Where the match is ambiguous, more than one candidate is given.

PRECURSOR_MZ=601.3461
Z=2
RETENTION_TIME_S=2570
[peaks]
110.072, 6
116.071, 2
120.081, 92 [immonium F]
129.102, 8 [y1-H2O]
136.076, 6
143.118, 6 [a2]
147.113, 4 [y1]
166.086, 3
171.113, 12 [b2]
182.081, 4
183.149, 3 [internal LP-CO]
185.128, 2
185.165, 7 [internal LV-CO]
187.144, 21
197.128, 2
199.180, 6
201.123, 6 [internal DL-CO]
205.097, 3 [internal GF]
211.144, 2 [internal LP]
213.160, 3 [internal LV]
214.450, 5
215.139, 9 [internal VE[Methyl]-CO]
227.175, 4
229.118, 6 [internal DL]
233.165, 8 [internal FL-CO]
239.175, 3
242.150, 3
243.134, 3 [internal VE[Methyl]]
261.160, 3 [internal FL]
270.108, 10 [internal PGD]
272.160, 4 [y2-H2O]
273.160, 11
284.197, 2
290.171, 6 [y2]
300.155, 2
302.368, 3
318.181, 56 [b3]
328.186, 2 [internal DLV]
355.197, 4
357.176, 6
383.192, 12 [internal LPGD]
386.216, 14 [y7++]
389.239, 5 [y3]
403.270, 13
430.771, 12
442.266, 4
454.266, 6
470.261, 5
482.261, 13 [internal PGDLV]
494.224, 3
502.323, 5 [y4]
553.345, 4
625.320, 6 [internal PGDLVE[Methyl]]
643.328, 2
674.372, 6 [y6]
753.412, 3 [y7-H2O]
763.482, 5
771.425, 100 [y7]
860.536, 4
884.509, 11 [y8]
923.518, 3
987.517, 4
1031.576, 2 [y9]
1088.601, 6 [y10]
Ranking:
* LGFLPGDLVE[Methyl]K - 0.90
Elemental formula: C57H92N12O16
Matched intensity: 73%
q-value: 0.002
Neutral mass: 1200.678 Da

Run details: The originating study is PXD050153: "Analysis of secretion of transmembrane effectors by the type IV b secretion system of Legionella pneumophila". Biological source: Legionella pneumophila. Protease: trypsin. Acquisition: HCD on Q Exactive.